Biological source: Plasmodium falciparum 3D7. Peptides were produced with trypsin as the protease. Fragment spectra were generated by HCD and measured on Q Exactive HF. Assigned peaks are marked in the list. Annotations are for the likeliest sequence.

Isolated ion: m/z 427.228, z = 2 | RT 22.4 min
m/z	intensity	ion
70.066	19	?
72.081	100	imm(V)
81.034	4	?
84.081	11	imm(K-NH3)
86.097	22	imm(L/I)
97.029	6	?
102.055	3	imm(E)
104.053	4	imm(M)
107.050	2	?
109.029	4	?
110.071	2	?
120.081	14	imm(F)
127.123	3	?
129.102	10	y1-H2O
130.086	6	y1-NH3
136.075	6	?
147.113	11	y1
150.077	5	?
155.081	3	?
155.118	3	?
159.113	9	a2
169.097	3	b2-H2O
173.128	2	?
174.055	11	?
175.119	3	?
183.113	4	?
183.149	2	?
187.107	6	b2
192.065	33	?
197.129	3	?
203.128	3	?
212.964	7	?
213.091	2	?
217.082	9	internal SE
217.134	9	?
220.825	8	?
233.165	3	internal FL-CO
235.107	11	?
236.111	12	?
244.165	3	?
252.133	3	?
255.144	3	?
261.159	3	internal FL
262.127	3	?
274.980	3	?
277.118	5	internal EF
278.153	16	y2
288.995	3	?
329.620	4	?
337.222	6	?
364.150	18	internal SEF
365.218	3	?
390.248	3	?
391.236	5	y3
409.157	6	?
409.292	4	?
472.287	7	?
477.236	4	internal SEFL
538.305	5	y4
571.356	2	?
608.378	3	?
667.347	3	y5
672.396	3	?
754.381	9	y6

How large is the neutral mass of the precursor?
Mass (neutral) 852.441 Da, computed as (m/z − 1.00728) × 2.

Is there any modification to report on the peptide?
None to report.

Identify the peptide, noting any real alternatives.
VSEFLMK (very high, 99%)